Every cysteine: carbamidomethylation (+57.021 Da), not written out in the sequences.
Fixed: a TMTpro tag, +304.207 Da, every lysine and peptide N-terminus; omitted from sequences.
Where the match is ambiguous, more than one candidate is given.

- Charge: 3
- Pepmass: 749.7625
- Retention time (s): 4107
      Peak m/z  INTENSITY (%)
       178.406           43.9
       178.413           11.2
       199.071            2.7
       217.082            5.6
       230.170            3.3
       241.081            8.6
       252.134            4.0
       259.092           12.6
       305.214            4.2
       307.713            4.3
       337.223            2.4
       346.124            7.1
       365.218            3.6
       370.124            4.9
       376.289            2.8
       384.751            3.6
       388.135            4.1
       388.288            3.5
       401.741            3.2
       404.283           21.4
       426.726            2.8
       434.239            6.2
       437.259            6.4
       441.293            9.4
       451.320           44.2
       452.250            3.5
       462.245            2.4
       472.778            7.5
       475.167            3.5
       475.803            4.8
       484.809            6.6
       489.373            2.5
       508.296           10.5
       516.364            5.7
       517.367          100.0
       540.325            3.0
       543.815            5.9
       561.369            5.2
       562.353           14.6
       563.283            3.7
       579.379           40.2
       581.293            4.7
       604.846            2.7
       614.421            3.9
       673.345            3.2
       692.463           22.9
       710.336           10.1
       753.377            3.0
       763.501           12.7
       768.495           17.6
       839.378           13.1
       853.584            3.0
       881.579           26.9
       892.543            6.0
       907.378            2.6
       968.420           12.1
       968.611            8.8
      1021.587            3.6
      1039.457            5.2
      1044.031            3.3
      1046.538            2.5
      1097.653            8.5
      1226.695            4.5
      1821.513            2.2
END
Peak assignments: b(2) = 517.367, y(1) = 451.320, y(2) = 579.379, b(6) = 881.579, y(3) = 692.463, b(1) = 404.283, b(5) = 768.495, y(2)-NH3 = 562.353, y(4) = 763.501, int(EE) = 259.092, b(7) = 968.611, int(EE-H2O) = 241.081, b(8) = 1097.653, int(SEE) = 346.124, y(5) = 892.543, int(SE) = 217.082, y(2)-H2O = 561.369, int(EEE-H2O) = 370.124, int(PPGLSE) = 581.293, b(9) = 1226.695, whole tag = 305.214, int(EEE) = 388.135, int(PPG) = 252.134, b(3) = 614.421, int(IPPG) = 365.218, y(6) = 1021.587, int(PPGLS) = 452.250, int(SEEE) = 475.167, a(6) = 853.584, a(1) = 376.289, int(SE-H2O) = 199.071, a(2) = 489.373
Best candidate: VIPPGLSEEEEALQK - 99%
Mods: only the fixed ones | Chemical formula: C88[13C]14H169N19[15N]4O32 | Error: +0.1 ppm | Matched intensity: 67% | Bonds covered: 13 of 14 | Protein match: Negative elongation factor E (NELFE, P18615) | Location: 3-17 | Order not fixed by the main ion series: P4-G5

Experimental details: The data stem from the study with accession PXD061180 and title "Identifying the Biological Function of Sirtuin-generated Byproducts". The specimen is from Homo sapiens. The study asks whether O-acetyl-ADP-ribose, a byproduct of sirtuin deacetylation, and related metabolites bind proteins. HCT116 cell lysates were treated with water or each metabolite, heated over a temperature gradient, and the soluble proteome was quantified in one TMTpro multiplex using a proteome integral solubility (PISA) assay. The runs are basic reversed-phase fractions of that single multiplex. Conditions of this sample: strain: HCT116; material: cell lysate; extract: soluble fraction after 48-58 °C heat gradient; multiplexed treatments: water control, O-acetyl-ADP-ribose, ADP-ribose, nicotinamide, NAD, AMP (1 mM each). Proteolytic enzyme: trypsin. The peptide ions were fragmented by HCD; the mass spectrometer was Orbitrap Fusion Lumos.